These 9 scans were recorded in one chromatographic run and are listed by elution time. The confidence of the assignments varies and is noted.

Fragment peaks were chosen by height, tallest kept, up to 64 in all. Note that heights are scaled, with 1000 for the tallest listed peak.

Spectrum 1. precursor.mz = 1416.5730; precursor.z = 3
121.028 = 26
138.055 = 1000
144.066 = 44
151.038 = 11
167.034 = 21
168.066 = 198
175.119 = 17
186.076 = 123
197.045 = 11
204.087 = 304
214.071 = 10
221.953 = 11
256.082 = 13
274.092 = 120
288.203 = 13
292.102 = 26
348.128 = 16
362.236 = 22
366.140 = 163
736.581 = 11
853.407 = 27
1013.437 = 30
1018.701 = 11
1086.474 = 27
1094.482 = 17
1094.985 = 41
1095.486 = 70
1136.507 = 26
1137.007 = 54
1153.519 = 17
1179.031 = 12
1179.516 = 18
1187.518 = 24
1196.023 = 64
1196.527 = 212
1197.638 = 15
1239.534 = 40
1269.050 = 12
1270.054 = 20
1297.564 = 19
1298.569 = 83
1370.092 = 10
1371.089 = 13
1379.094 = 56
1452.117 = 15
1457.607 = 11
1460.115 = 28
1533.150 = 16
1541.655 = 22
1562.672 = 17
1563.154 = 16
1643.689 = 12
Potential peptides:
- (tmtpro)-GPN(HexNAc4Hex5Fuc1NeuAc1)C(cam)SEPEC(cam)PGNC(cam)HLR, 90%
Chemical formula: C160[13C]7H268N32[15N]2O87S3
Precursor mass error: +1.0 ppm
Interpreted peaks:
121.028 = 26 <none>
138.055 = 1000 <HexNAc fragment>
144.066 = 44 <HexNAc fragment>
151.038 = 11 <none>
167.034 = 21 <none>
168.066 = 198 <HexNAc-2H2O>
175.119 = 17 <y(1)>
186.076 = 123 <HexNAc-H2O>
197.045 = 11 <none>
204.087 = 304 <HexNAc>
214.071 = 10 <none>
221.953 = 11 <none>
256.082 = 13 <none>
274.092 = 120 <NeuAc-H2O>
288.203 = 13 <y(2)>
292.102 = 26 <NeuAc>
348.128 = 16 <none>
362.236 = 22 <b(1)>
366.140 = 163 <HexHexNAc>
736.581 = 11 <none>
853.407 = 27 <y(7)>
1013.437 = 30 <y(8)>
1018.701 = 11 <none>
1086.474 = 27 <none>
1094.482 = 17 <Y0(2+)>
1094.985 = 41 <Y0(2+)+i>
1095.486 = 70 <Y0(2+)+2i>
1136.507 = 26 <none>
1137.007 = 54 <none>
1153.519 = 17 <none>
1179.031 = 12 <none>
1179.516 = 18 <none>
1187.518 = 24 <none>
1196.023 = 64 <Y1(2+)>
1196.527 = 212 <none>
1197.638 = 15 <none>
1239.534 = 40 <y(10)>
1269.050 = 12 <Y1+Fuc(2+)>
1270.054 = 20 <none>
1297.564 = 19 <Y2(2+)>
1298.569 = 83 <none>
1370.092 = 10 <none>
1371.089 = 13 <none>
1379.094 = 56 <none>
1452.117 = 15 <none>
1457.607 = 11 <none>
1460.115 = 28 <none>
1533.150 = 16 <none>
1541.655 = 22 <none>
1562.672 = 17 <none>
1563.154 = 16 <none>
1643.689 = 12 <none>

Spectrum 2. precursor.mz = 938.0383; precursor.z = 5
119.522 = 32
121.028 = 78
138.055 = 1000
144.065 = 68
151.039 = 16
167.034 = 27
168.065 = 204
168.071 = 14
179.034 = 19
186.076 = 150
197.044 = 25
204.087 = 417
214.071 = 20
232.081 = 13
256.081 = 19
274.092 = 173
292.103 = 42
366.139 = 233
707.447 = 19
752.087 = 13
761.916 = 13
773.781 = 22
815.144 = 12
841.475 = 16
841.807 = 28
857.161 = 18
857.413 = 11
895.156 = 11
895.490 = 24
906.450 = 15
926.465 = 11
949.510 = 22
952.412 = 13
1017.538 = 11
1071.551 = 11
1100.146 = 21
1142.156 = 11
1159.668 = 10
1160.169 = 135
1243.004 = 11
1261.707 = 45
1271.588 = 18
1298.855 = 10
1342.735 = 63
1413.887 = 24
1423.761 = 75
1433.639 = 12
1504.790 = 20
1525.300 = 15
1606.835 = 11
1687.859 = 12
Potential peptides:
- (tmtpro)-K(tmtpro)K(tmtpro)EDALN(HexNAc5Hex6NeuAc2)ETR, 90%
Chemical formula: C171[13C]21H320N26[15N]6O99
Precursor mass error: +0.8 ppm
Interpreted peaks:
119.522 = 32 <none>
121.028 = 78 <none>
138.055 = 1000 <HexNAc fragment>
144.065 = 68 <HexNAc fragment>
151.039 = 16 <none>
167.034 = 27 <none>
168.065 = 204 <HexNAc-2H2O>
168.071 = 14 <none>
179.034 = 19 <none>
186.076 = 150 <HexNAc-H2O>
197.044 = 25 <none>
204.087 = 417 <HexNAc>
214.071 = 20 <none>
232.081 = 13 <none>
256.081 = 19 <none>
274.092 = 173 <NeuAc-H2O>
292.103 = 42 <NeuAc>
366.139 = 233 <HexHexNAc>
707.447 = 19 <b(4)(2+)>
752.087 = 13 <none>
761.916 = 13 <none>
773.781 = 22 <Y1(3+)>
815.144 = 12 <none>
841.475 = 16 <Y2(3+)>
841.807 = 28 <Y2(3+)+i>
857.161 = 18 <none>
857.413 = 11 <none>
895.156 = 11 <none>
895.490 = 24 <Y3(3+)>
906.450 = 15 <none>
926.465 = 11 <none>
949.510 = 22 <Y4(3+)>
952.412 = 13 <none>
1017.538 = 11 <none>
1071.551 = 11 <none>
1100.146 = 21 <none>
1142.156 = 11 <none>
1159.668 = 10 <none>
1160.169 = 135 <Y1(2+)>
1243.004 = 11 <none>
1261.707 = 45 <Y2(2+)>
1271.588 = 18 <none>
1298.855 = 10 <b(3)>
1342.735 = 63 <Y3(2+)>
1413.887 = 24 <b(4)>
1423.761 = 75 <Y4(2+)>
1433.639 = 12 <none>
1504.790 = 20 <Y5(2+)>
1525.300 = 15 <none>
1606.835 = 11 <none>
1687.859 = 12 <none>

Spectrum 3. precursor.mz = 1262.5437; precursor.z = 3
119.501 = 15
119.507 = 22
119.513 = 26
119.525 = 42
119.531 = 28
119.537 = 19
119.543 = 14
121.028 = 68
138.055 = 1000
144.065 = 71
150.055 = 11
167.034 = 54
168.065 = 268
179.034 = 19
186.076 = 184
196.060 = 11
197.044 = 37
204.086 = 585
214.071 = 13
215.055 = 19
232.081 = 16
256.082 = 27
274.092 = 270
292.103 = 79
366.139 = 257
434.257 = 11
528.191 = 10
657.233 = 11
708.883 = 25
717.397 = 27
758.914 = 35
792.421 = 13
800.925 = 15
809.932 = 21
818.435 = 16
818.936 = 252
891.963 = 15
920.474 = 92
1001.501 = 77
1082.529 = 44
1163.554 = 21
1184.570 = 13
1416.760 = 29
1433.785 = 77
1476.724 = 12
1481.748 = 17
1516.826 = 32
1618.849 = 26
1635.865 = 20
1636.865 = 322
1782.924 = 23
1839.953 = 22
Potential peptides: no confident match

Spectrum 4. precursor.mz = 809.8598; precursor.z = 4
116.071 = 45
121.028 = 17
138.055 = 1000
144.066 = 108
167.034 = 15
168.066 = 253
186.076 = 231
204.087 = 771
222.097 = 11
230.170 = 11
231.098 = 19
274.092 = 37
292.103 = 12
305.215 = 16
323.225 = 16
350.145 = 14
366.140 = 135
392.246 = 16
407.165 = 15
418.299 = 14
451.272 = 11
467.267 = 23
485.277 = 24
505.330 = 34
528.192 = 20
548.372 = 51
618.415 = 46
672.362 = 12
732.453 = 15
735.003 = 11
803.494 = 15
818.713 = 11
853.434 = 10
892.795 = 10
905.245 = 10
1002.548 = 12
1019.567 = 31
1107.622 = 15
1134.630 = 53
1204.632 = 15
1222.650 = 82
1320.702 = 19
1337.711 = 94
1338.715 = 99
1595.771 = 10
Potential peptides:
- (tmtpro)-SIINATDP plus an N-glycan near 2102 Da; its composition is open, 90%
Interpreted peaks:
116.071 = 45 <y(1)>
121.028 = 17 <none>
138.055 = 1000 <HexNAc fragment>
144.066 = 108 <HexNAc fragment>
167.034 = 15 <none>
168.066 = 253 <HexNAc-2H2O>
186.076 = 231 <HexNAc-H2O>
204.087 = 771 <HexNAc>
222.097 = 11 <none>
230.170 = 11 <none>
231.098 = 19 <y(2)>
274.092 = 37 <none>
292.103 = 12 <none>
305.215 = 16 <intact tag>
323.225 = 16 <none>
350.145 = 14 <none>
366.140 = 135 <HexHexNAc>
392.246 = 16 <b(1)>
407.165 = 15 <none>
418.299 = 14 <none>
451.272 = 11 <none>
467.267 = 23 <none>
485.277 = 24 <none>
505.330 = 34 <b(2)>
528.192 = 20 <Hex2HexNAc>
548.372 = 51 <none>
618.415 = 46 <b(3)>
672.362 = 12 <none>
732.453 = 15 <b(4)>
735.003 = 11 <none>
803.494 = 15 <b(5)>
818.713 = 11 <none>
853.434 = 10 <none>
892.795 = 10 <none>
905.245 = 10 <none>
1002.548 = 12 <b(7)-17>
1019.567 = 31 <b(7)>
1107.622 = 15 <none>
1134.630 = 53 <Y0>
1204.632 = 15 <none>
1222.650 = 82 <none>
1320.702 = 19 <none>
1337.711 = 94 <Y1>
1338.715 = 99 <Y1+i>
1595.771 = 10 <none>

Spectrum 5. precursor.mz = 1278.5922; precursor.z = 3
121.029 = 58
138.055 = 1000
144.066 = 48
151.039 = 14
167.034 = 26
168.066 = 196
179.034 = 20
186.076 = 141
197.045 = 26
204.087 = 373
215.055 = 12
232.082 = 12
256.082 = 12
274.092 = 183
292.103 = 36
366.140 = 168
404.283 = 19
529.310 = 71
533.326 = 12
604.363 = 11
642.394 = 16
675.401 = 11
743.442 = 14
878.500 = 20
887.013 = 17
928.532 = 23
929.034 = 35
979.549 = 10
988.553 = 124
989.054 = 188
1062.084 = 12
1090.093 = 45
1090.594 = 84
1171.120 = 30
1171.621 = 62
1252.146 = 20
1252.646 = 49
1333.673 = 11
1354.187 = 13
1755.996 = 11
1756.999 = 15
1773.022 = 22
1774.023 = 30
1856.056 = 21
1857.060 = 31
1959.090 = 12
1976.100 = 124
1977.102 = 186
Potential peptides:
- (tmtpro)-VEAAQNLTLPGSLR plus an N-glycan near 2061 Da; its composition is open, 90%
Interpreted peaks:
121.029 = 58 <none>
138.055 = 1000 <HexNAc fragment>
144.066 = 48 <HexNAc fragment>
151.039 = 14 <none>
167.034 = 26 <none>
168.066 = 196 <HexNAc-2H2O>
179.034 = 20 <none>
186.076 = 141 <HexNAc-H2O>
197.045 = 26 <none>
204.087 = 373 <HexNAc>
215.055 = 12 <none>
232.082 = 12 <none>
256.082 = 12 <none>
274.092 = 183 <none>
292.103 = 36 <none>
366.140 = 168 <HexHexNAc>
404.283 = 19 <b(1)>
529.310 = 71 <y(5)>
533.326 = 12 <b(2)>
604.363 = 11 <b(3)>
642.394 = 16 <y(6)>
675.401 = 11 <b(4)>
743.442 = 14 <y(7)>
878.500 = 20 <none>
887.013 = 17 <Y0(2+)>
928.532 = 23 <none>
929.034 = 35 <none>
979.549 = 10 <none>
988.553 = 124 <Y1(2+)>
989.054 = 188 <Y1(2+)+i>
1062.084 = 12 <none>
1090.093 = 45 <Y2(2+)>
1090.594 = 84 <Y2(2+)+i>
1171.120 = 30 <Y3(2+)>
1171.621 = 62 <Y3(2+)+i>
1252.146 = 20 <Y4(2+)>
1252.646 = 49 <Y4(2+)+i>
1333.673 = 11 <none>
1354.187 = 13 <none>
1755.996 = 11 <none>
1756.999 = 15 <none>
1773.022 = 22 <Y0>
1774.023 = 30 <Y0+i>
1856.056 = 21 <none>
1857.060 = 31 <none>
1959.090 = 12 <none>
1976.100 = 124 <Y1>
1977.102 = 186 <Y1+i>

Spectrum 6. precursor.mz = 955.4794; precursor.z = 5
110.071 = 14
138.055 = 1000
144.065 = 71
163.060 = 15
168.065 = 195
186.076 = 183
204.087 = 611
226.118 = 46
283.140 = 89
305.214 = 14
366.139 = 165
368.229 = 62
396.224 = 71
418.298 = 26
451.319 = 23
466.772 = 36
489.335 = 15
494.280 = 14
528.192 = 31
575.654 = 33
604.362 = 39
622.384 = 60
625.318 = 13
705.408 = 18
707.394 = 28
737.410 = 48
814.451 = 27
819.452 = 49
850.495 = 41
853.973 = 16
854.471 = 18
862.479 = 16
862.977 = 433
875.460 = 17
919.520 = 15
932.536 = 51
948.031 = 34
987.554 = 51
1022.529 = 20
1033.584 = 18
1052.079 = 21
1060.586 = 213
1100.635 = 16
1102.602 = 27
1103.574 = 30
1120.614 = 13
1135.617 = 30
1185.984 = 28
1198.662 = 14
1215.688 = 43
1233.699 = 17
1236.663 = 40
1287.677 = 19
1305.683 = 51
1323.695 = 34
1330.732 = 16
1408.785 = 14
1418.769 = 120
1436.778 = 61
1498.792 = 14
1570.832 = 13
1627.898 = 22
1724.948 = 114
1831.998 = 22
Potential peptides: not identified

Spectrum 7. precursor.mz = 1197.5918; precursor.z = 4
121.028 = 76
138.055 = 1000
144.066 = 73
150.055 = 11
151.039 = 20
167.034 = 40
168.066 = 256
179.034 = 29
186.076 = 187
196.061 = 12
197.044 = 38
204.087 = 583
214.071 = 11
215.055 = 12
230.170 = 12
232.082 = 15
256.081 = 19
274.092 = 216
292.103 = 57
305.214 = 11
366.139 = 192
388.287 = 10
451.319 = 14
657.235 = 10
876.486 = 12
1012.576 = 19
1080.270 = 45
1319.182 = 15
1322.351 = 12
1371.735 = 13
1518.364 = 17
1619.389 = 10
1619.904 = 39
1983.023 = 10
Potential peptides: no reliable match

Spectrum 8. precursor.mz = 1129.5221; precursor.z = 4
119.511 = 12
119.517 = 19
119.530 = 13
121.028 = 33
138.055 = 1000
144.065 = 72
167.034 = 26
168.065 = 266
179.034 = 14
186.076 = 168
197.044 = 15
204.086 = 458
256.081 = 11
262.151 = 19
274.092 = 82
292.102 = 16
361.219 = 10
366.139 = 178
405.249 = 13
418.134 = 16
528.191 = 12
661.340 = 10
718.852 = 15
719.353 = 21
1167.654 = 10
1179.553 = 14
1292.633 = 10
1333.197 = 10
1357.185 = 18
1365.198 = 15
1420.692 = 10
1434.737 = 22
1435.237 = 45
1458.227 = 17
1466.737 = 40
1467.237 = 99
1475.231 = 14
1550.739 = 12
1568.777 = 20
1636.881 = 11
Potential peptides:
- (tmtpro)-M(ox)LNTSSLLEQLNEQFNWVSR plus an N-glycan near 1785 Da; its composition is open, taking the precursor as the M+1 isotope peak, 90%
Interpreted peaks:
119.511 = 12 <none>
119.517 = 19 <none>
119.530 = 13 <none>
121.028 = 33 <none>
138.055 = 1000 <HexNAc fragment>
144.065 = 72 <HexNAc fragment>
167.034 = 26 <none>
168.065 = 266 <HexNAc-2H2O>
179.034 = 14 <none>
186.076 = 168 <HexNAc-H2O>
197.044 = 15 <none>
204.086 = 458 <HexNAc>
256.081 = 11 <none>
262.151 = 19 <y(2)>
274.092 = 82 <none>
292.102 = 16 <none>
361.219 = 10 <y(3)>
366.139 = 178 <HexHexNAc>
405.249 = 13 <none>
418.134 = 16 <none>
528.191 = 12 <Hex2HexNAc>
661.340 = 10 <y(5)>
718.852 = 15 <none>
719.353 = 21 <none>
1167.654 = 10 <none>
1179.553 = 14 <y(9)>
1292.633 = 10 <y(10)>
1333.197 = 10 <none>
1357.185 = 18 <none>
1365.198 = 15 <Y0(2+)>
1420.692 = 10 <y(11)>
1434.737 = 22 <none>
1435.237 = 45 <none>
1458.227 = 17 <none>
1466.737 = 40 <Y1(2+)>
1467.237 = 99 <Y1(2+)+i>
1475.231 = 14 <none>
1550.739 = 12 <none>
1568.777 = 20 <none>
1636.881 = 11 <none>

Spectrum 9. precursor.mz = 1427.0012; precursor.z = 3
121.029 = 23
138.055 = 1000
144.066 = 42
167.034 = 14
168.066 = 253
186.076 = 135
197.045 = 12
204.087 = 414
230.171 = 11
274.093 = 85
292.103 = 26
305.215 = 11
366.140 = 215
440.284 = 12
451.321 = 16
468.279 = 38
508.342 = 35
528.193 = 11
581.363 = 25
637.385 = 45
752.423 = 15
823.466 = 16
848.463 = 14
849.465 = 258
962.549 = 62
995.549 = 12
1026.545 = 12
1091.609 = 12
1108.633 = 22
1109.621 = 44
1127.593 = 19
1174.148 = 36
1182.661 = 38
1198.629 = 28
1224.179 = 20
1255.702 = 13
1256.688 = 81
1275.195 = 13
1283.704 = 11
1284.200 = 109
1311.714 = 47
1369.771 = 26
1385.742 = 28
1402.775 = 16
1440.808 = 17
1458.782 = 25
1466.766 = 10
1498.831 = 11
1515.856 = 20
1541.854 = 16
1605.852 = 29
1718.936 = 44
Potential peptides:
- (tmtpro)-YLGN(HexNAc4Hex5NeuAc1)ATAIFFLPDEGK(tmtpro) via the M+1 peak, 90%
Chemical formula: C172[13C]14H291N25[15N]4O83
Interpreted peaks:
121.029 = 23 <none>
138.055 = 1000 <HexNAc fragment>
144.066 = 42 <HexNAc fragment>
167.034 = 14 <none>
168.066 = 253 <HexNAc-2H2O>
186.076 = 135 <HexNAc-H2O>
197.045 = 12 <none>
204.087 = 414 <HexNAc>
230.171 = 11 <none>
274.093 = 85 <NeuAc-H2O>
292.103 = 26 <NeuAc>
305.215 = 11 <intact tag>
366.140 = 215 <HexHexNAc>
440.284 = 12 <a(1)>
451.321 = 16 <y(1)>
468.279 = 38 <b(1)>
508.342 = 35 <y(2)>
528.193 = 11 <Hex2HexNAc>
581.363 = 25 <b(2)>
637.385 = 45 <y(3)>
752.423 = 15 <b(4)>
823.466 = 16 <b(5)>
848.463 = 14 <none>
849.465 = 258 <y(5)>
962.549 = 62 <y(6)>
995.549 = 12 <b(7)>
1026.545 = 12 <none>
1091.609 = 12 <b(8)-17>
1108.633 = 22 <b(8)>
1109.621 = 44 <y(7)>
1127.593 = 19 <none>
1174.148 = 36 <none>
1182.661 = 38 <Y0(2+)>
1198.629 = 28 <none>
1224.179 = 20 <none>
1255.702 = 13 <b(9)>
1256.688 = 81 <y(8)>
1275.195 = 13 <none>
1283.704 = 11 <none>
1284.200 = 109 <Y1(2+)>
1311.714 = 47 <none>
1369.771 = 26 <y(9)>
1385.742 = 28 <b(10)-17>
1402.775 = 16 <b(10)>
1440.808 = 17 <y(10)>
1458.782 = 25 <none>
1466.766 = 10 <Y3(2+)>
1498.831 = 11 <b(11)-17>
1515.856 = 20 <b(11)>
1541.854 = 16 <y(11)>
1605.852 = 29 <none>
1718.936 = 44 <none>

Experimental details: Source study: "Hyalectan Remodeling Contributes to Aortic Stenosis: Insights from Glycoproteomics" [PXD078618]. Species: Homo sapiens. Guanidine HCl extracts of valve leaflets; reduction, alkylation, trypsin/LysC digestion, C18 cleanup, TMTpro 16plex labelling, HILIC-Z glycopeptide enrichment into 16 fractions; nanoLC C18 on Orbitrap Ascend with HCD-alt-EThcD. Experimental condition: material: aortic valve leaflet; extract: guanidine HCl extract, glycopeptide enriched (HILIC-Z); multiplexed groups: control valve, noncalcified and calcified regions of diseased valve, pooled reference. The protein sample was treated with trypsin for digestion. The peptide ions were fragmented by HCD; the mass spectrometer was Orbitrap Ascend.